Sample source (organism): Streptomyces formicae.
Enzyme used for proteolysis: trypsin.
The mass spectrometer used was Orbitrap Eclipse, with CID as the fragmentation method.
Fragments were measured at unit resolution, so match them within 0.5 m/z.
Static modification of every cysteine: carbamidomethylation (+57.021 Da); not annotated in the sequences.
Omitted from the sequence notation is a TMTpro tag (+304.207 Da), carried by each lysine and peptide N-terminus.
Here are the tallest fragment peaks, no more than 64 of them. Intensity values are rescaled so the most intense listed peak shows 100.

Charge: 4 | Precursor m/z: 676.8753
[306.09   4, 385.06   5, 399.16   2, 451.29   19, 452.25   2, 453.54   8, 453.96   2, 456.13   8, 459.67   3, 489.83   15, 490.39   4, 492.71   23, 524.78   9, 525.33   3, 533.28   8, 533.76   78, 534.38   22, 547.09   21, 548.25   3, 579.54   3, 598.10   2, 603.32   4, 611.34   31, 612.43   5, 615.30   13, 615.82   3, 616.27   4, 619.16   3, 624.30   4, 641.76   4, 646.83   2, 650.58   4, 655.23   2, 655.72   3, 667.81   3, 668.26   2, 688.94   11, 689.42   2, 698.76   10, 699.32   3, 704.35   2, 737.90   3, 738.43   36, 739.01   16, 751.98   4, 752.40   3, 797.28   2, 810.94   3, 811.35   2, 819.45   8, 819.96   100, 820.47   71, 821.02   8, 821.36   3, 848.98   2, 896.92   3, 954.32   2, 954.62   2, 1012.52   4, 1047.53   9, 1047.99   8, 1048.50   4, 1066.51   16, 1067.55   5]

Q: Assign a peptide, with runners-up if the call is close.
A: AVAKPATEVYPGDDACK
How sure: confident

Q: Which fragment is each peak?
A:
  451.29 y1
  452.25 y1 iso1
  489.83 b4²⁺
  533.76 y7²⁺
  611.34 y2
  612.43 y2 iso1
  615.30 y8²⁺
  688.94 b8²⁺
  738.43 b9²⁺
  819.96 b10²⁺
  1047.53 b15²⁺
  1066.51 y7
  1067.55 y7 iso1

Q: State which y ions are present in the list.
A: y1, y2, y7 and y8.

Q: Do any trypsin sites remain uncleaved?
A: There are none.